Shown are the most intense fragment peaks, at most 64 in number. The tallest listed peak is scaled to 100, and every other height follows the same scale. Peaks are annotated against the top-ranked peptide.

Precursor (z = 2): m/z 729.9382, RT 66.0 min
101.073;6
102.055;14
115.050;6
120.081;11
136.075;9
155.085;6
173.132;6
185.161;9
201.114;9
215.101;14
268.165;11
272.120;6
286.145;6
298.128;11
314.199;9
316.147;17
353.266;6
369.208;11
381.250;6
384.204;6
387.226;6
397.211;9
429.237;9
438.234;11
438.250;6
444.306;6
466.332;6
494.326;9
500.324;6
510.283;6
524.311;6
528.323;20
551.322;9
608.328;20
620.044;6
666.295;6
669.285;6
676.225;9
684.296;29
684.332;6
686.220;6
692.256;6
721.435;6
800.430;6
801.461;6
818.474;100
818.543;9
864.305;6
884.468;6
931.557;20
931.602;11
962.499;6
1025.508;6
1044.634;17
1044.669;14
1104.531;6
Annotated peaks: y4 438.234 | y5 551.322 | y6 608.328 | y7 721.435 | y8 818.474 | y9 931.557 | y10 1044.634 | b2 215.101 | b3 316.147 | y8-NH3 801.461 | b4-H2O 397.211 | b5-H2O 510.283 | int(PLG) 268.165 | int(LPLG) 381.250 | imm(F) 120.081
What it could be:
- VDTVLLPLGIFGSK [0.99]
Mass error: +8.5 ppm; Intensity explained: 44%; Backbone bonds with an ion: 9 of 13; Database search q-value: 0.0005; Species: Cannabis sativa; Order taken from the database: V1-D2, F11-K14

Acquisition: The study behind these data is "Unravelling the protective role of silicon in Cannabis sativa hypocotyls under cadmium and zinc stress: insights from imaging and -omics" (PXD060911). This sample is of Cannabis sativa origin. Experimental condition: material: hypocotyl; treatment: cadmium + silicon. Peptides were generated by digestion with trypsin. Precursors were fragmented using CID; instrument: TripleTOF 6600.